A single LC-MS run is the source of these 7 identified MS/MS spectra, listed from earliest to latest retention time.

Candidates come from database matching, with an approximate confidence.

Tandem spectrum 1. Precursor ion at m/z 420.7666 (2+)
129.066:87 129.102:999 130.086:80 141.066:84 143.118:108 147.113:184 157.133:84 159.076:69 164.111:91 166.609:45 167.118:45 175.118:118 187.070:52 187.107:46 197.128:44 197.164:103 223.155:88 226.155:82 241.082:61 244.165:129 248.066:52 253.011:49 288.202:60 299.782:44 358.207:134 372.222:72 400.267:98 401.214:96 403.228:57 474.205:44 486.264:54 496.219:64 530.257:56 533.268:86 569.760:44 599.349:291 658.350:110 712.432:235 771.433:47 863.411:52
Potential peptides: {"KIIQNPK": "99%"}
Calculated mass: 839.5229 Da; Explained intensity: 50%; Protein's organism: Marchantia polymorpha; Precursor neutral mass: 839.519 Da
Fragment annotation:
129.102	y1-H2O
599.349	y5
712.432	y6
147.113	y1
358.207	y3
244.165	y2
226.155	y2-H2O
130.086	y1-NH3
486.264	y4

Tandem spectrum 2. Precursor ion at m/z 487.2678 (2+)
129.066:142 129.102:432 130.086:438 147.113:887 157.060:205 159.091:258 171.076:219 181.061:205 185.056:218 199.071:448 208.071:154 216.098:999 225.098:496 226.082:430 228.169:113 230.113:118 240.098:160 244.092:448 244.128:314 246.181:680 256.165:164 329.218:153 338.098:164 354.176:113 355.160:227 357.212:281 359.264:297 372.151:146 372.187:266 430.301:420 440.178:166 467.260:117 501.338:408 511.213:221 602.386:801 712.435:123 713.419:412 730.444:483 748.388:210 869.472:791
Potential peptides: {"NEQTAAIVK": "99%"}
Calculated mass: 972.5240 Da; Explained intensity: 65%; Protein's organism: Marchantia polymorpha; Precursor neutral mass: 972.521 Da
Fragment annotation:
216.098	a2
147.113	y1
602.386	y6
246.181	y2
730.444	y7
244.092	b2
130.086	y1-NH3
129.102	y1-H2O
226.082	b2-H2O
430.301	y4
713.419	y7-NH3
501.338	y5
244.128	int TAA
359.264	y3
357.212	y7-NH3++
372.187	int QTAA
256.165	int AAI
372.151	b3
712.435	y7-H2O
230.113	int QT
228.169	y2-H2O

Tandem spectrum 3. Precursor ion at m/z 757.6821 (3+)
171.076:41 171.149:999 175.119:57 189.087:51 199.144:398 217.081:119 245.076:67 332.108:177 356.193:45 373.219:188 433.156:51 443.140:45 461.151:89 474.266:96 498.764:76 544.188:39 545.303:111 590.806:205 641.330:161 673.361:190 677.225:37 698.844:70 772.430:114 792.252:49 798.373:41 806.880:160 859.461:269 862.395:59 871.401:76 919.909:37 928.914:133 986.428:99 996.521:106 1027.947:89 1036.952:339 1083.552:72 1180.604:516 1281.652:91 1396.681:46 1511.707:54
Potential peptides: {"VVTDDETDDTPSHSVQATPTR": "99%"}
Calculated mass: 2270.0299 Da; Explained intensity: 96%; Protein's organism: Marchantia polymorpha; Precursor neutral mass: 2270.024 Da
Fragment annotation:
171.149	a2
1180.604	y11
199.144	b2
1036.952	y19++
859.461	y8
590.806	y11++
673.361	y6
373.219	y3
332.108	int TDD
641.330	y12++
806.880	y15++
928.914	y17++
217.081	int TD
772.430	y7
545.303	y5
996.521	y9
986.428	y18++
474.266	y4
1281.652	y12
1027.947	y19-H2O++
461.151	int TDDE
871.401	y16++
498.764	y9++
1083.552	y10
698.844	y13++
245.076	int DE
862.395	y16-H2O++
175.119	y1
1511.707	y14
433.156	int TDDT
189.087	int TD-CO
1396.681	y13
356.193	y3-NH3
798.373	y15-NH3++
919.909	y17-H2O++

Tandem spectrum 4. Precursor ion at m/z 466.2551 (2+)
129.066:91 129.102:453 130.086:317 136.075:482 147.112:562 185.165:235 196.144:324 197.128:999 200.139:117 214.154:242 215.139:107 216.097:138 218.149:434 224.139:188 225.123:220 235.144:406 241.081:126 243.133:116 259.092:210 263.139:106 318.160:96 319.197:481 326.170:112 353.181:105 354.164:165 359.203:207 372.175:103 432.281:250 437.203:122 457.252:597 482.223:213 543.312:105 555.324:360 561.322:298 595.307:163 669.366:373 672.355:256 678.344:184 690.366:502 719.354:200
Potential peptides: {"QLEELTAK": "99%"}
Calculated mass: 930.5022 Da; Explained intensity: 68%; Protein's organism: Marchantia polymorpha; Precursor neutral mass: 930.496 Da
Fragment annotation:
197.128	int LT-H2O
457.252	precursor-H2O++
147.112	y1
690.366	y6
319.197	y3
129.102	y1-H2O
218.149	y2
130.086	y1-NH3
561.322	y5
672.355	y6-H2O
432.281	y4
214.154	a2
225.123	b2-NH3
482.223	b4-H2O
259.092	int EE
224.139	b2-H2O
354.164	b3-NH3
595.307	b5-H2O
241.081	int EE-H2O
200.139	y2-H2O
243.133	int LE
215.139	int LT
543.312	y5-H2O
353.181	b3-H2O
372.175	int LEE

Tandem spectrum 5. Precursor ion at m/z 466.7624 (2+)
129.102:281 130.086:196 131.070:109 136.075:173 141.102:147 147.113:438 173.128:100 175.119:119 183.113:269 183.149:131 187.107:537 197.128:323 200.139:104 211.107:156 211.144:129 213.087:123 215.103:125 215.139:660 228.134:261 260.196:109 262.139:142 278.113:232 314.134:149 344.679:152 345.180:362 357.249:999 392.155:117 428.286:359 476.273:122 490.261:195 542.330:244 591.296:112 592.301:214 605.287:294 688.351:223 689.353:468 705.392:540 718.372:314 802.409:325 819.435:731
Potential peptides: {"INYNAPLK": "99%"}
Calculated mass: 931.5127 Da; Explained intensity: 51%; Precursor neutral mass: 931.510 Da
Fragment annotation:
357.249	y3
819.435	y7
705.392	y6
147.113	y1
428.286	y4
802.409	y7-NH3
129.102	y1-H2O
228.134	b2
542.330	y5
278.113	int NY
130.086	y1-NH3
136.075	immonium Y
211.107	b2-NH3
183.149	int PL-CO
211.144	int PL
392.155	int NYN
260.196	y2
200.139	a2

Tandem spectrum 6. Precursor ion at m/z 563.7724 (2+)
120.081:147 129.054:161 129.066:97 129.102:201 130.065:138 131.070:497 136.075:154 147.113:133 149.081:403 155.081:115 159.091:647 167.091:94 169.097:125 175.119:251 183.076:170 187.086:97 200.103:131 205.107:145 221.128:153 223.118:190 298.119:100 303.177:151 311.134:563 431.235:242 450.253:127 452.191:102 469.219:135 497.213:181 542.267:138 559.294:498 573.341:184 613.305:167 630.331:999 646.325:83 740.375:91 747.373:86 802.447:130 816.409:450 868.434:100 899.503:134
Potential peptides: {"(-17.03)-QAQWAQQQR": "99%"}
Calculated mass: 1125.5316 Da; Explained intensity: 56%; Precursor neutral mass: 1125.530 Da
Fragment annotation:
630.331	y5
159.091	immonium W
311.134	b3
559.294	y4
816.409	y6
175.119	y1
431.235	y3
497.213	b4
183.076	b2
613.305	y5-NH3
303.177	y2
542.267	y4-NH3
469.219	a4
200.103	int AQ
155.081	a2

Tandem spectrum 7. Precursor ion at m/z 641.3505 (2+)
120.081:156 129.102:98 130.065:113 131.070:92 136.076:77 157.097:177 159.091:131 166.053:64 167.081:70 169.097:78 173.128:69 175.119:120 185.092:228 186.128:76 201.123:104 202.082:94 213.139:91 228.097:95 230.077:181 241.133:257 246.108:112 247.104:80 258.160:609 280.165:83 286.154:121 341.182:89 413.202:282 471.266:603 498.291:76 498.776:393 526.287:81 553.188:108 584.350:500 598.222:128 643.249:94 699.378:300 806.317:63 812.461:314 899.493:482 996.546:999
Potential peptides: {"WVPSLDIPAQR": "99%"}
Calculated mass: 1280.6877 Da; Explained intensity: 72%; Precursor neutral mass: 1280.686 Da
Fragment annotation:
996.546	y9
258.160	a2
471.266	y4
584.350	y5
899.493	y8
498.776	y9++
812.461	y7
699.378	y6
413.202	int PSLD
185.092	int PS
157.097	int PS-CO
159.091	immonium W
286.154	b2
175.119	y1
201.123	int SL
526.287	int PSLDI
169.097	int PA
167.081	int PS-H2O
173.128	int SL-CO

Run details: Sample organism: Marchantia polymorpha. The proteins underwent trypsin digestion. The peptide ions were fragmented by HCD; the mass spectrometer was Orbitrap Exploris 480.